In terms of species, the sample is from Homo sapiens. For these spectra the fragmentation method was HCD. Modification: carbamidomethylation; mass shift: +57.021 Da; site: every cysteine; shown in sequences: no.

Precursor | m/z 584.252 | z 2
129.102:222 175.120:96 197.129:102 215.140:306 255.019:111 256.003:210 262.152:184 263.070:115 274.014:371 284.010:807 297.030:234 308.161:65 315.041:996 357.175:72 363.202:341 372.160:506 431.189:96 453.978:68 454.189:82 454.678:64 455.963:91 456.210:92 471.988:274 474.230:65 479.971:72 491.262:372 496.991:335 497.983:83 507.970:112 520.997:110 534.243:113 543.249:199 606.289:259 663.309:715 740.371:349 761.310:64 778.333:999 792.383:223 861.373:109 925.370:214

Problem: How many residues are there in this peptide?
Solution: The peptide has 10 residues.

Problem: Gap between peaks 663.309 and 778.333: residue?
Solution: The step is 115.024; aspartate (D) has residue mass 115.027 and matches it.

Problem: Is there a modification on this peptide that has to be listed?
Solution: Yes, modified as follows: oxidation on M3.

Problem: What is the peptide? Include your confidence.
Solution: ELM(+15.99)DGDQTSR
Confidence: confident, 99%

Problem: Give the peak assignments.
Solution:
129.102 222 ?
175.120 96 y1+
197.129 102 ?
215.140 306 a2+
255.019 111 ?
256.003 210 ?
262.152 184 y2+
263.070 115 internal-M(+15.99)D
274.014 371 ?
284.010 807 ?
297.030 234 ?
308.161 65 ?
315.041 996 ?
357.175 72 ?
363.202 341 y3+
372.160 506 b3-H2O+
431.189 96 ?
453.978 68 ?
454.189 82 y8-H2O++
454.678 64 y8-NH3++
455.963 91 ?
456.210 92 ?
471.988 274 ?
474.230 65 y4-NH3+
479.971 72 ?
491.262 372 y4+
496.991 335 ?
497.983 83 ?
507.970 112 ?
520.997 110 ?
534.243 113 ?
543.249 199 ?
606.289 259 y5+
663.309 715 y6+
740.371 349 ?
761.310 64 y7-NH3+
778.333 999 y7+
792.383 223 ?
861.373 109 y8-CH4SO+
925.370 214 y8+